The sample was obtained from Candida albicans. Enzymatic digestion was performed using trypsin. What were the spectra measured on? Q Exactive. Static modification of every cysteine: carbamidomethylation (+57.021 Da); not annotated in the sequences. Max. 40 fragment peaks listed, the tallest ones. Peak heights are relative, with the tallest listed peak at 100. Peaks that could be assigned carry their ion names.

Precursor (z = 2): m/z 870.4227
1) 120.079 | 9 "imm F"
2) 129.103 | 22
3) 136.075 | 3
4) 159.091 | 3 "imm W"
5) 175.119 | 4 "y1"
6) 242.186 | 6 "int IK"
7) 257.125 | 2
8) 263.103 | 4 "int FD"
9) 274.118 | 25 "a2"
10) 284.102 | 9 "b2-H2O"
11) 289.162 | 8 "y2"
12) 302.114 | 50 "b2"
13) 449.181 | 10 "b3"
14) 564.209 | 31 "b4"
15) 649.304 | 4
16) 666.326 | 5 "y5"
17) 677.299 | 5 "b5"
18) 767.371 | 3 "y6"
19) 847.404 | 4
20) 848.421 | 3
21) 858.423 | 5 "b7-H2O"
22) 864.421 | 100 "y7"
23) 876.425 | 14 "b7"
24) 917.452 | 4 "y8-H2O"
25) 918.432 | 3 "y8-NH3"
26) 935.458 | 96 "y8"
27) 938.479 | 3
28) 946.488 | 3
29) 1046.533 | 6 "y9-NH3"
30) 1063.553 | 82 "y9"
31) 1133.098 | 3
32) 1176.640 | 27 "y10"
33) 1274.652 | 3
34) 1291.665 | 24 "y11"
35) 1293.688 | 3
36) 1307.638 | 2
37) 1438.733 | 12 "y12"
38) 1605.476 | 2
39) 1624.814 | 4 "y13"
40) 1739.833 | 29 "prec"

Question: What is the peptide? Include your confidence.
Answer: DWFDIKAPTTFENR 99%

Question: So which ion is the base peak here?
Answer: That's y7 at m/z 864.421, in other words the last 7 residues (PTTFENR), charge 1+.

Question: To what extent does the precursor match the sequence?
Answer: The m/z should be 870.4230 in theory, so the error is -0.4 ppm.